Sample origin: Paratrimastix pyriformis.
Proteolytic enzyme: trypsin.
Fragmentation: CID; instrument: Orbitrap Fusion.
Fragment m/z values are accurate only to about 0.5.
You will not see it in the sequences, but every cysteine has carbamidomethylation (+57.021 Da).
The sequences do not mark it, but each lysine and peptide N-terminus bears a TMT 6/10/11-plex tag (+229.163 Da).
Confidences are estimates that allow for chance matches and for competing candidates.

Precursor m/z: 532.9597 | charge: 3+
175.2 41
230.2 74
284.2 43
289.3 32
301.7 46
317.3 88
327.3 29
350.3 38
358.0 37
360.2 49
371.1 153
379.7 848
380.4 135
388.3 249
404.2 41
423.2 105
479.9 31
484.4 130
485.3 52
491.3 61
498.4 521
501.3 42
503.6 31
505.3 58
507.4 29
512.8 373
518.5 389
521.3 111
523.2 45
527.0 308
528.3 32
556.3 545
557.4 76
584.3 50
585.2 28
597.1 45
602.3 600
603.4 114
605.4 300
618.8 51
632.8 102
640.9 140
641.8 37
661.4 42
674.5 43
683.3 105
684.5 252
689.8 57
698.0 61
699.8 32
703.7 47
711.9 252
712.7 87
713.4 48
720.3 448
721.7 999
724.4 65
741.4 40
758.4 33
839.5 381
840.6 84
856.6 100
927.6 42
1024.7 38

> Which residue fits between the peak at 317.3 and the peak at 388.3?
Taking the difference yields 71.0, in agreement with alanine (A), residue mass 71.0.

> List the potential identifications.
1. SAPAPADRPTATGR, probability 99%

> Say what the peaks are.
y1	175.2
a1	289.3
y6 2+	301.7
b1	317.3
a2	360.2
y7 2+	379.7
b2	388.3
y4	404.2
b8 2+	498.4
y5	505.3
y10 2+	521.3
precursor-H2O 3+	527.0
a4	528.3
b4	556.3
b4 isotope	557.4
y6	602.3
y6 isotope	603.4
y12 2+	605.4
b11 2+	632.8
y13 2+	640.9
b12 2+	683.3
b13 2+	711.9
b6	724.4
y7-NH3	741.4
y7	758.4
b7	839.5
b7 isotope	840.6

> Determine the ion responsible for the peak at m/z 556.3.
At m/z 556.3 the ion is b4, which denotes the first 4 residues (SAPA), charge 1+.

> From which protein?
ISWI chromatin-remodeling complex ATPase CHR17 (PAPYR_5612, A0ABQ8UHC0), residues 1268 to 1281.